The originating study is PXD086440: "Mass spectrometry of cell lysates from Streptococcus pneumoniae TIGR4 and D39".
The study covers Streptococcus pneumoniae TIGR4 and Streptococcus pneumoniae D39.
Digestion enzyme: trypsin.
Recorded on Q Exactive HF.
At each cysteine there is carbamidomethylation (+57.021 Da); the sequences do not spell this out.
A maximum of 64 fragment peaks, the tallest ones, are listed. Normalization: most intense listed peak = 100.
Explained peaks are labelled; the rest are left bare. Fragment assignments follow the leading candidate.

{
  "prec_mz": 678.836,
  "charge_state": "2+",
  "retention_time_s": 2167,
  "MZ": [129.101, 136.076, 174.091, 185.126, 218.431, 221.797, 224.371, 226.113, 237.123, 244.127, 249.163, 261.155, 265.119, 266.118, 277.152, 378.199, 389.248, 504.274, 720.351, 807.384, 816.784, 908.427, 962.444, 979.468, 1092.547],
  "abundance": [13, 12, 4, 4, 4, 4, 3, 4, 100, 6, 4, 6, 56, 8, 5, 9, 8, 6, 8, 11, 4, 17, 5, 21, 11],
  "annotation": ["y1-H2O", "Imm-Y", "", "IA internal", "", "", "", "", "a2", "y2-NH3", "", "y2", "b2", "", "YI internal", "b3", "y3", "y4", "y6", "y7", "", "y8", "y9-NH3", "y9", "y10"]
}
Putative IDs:
* TYIATSSEDKNK: 99%
Mods: none | Molecular formula: C57H93N15O23 | Theoretical neutral mass: 1355.6569 Da